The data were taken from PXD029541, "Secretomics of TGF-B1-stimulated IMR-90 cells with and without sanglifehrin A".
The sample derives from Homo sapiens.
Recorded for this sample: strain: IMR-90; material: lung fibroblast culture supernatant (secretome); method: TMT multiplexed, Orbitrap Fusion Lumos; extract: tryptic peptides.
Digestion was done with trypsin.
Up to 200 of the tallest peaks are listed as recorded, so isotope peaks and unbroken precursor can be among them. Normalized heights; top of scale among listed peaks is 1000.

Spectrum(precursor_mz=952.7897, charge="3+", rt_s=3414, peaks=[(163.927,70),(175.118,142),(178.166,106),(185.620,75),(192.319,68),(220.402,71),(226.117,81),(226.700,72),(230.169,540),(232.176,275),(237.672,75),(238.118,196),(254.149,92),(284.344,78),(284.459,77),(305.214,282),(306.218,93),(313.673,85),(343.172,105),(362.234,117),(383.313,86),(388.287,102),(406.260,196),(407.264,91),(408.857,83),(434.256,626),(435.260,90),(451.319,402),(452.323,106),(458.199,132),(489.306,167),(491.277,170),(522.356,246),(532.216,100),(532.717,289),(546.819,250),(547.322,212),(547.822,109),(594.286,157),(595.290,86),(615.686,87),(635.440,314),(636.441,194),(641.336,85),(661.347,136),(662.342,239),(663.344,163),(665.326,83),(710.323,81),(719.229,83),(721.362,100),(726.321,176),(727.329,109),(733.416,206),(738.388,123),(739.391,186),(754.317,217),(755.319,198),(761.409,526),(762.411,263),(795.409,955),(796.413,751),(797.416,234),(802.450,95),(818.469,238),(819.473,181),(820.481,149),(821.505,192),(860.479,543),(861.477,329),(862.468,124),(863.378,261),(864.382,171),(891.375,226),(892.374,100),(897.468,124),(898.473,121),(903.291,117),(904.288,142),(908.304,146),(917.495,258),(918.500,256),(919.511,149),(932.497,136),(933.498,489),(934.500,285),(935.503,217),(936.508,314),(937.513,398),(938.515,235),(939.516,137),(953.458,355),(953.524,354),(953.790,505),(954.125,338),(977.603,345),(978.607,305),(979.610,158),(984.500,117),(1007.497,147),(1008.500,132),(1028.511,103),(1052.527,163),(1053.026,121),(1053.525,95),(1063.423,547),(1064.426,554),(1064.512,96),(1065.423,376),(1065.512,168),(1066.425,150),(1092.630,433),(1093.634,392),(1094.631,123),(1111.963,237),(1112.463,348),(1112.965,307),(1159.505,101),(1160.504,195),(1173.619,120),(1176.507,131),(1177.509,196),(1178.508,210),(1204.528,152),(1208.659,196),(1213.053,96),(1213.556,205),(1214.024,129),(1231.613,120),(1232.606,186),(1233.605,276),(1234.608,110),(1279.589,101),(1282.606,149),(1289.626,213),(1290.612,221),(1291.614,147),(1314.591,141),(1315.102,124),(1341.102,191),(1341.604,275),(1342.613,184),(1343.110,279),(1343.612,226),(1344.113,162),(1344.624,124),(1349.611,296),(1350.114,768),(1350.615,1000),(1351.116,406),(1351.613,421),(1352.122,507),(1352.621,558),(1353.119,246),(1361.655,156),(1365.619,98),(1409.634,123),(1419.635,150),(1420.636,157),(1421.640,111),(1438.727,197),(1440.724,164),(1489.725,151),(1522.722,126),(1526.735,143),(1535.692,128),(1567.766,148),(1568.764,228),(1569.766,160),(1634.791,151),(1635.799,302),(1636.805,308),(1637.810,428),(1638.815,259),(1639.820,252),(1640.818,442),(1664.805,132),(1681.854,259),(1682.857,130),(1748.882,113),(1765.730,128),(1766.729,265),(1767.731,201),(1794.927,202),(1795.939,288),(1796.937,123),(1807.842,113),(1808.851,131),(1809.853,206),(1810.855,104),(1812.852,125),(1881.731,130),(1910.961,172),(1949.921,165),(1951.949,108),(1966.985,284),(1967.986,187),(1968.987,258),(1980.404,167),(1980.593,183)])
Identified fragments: whole tag (305.214), whole tag+i (306.218), int DRA (343.172), a1 (406.260), a1+i (407.264), b1 (434.256), b1+i (435.260), y1 (451.319), y1+i (452.323), int ADDR (458.199), y6^2 (489.306), y2 (522.356), b6^2 (532.216), y7^2 (546.819), y7^2+i (547.322), y7^2+2i (547.822), b2 (594.286), b2+i (595.290), y3 (635.440), y3+i (636.441), a3 (726.321), a3+i (727.329), b3 (754.317), b3+i (755.319), y5 (821.505), a4 (863.378), a4+i (864.382), b4 (891.375), b4+i (892.374), y13^2 (897.468), y6 (977.603), y6+i (978.607), y6+2i (979.610), b6 (1063.423), b6+i (1064.426), b6+2i (1065.423), b6+3i (1066.425), y7 (1092.630), y7+i (1093.634), y7+2i (1094.631), b7 (1176.507), y10 (1438.727), y11 (1567.766), y11+i (1568.764), y11+2i (1569.766)
Putative IDs:
- (+304.21)-EC(+57.02)C(+57.02)HGDLLEC(+57.02)ADDRADLAK(+304.21)	99%
PTMs: a TMTpro tag on the N-terminus, carbamidomethylation on C2, carbamidomethylation on C3, carbamidomethylation on C10 and a TMTpro tag on K19; Molecular formula: C104[13C]14H192N30[15N]4O41S3; Monoisotopic mass: 2855.3497 Da; Precursor mass error: -0.9 ppm; Matched intensity: 23%; Bond coverage: 14 of 18; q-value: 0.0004; Residues whose order the peaks leave open: G5-D6, C10-D12, A15-D16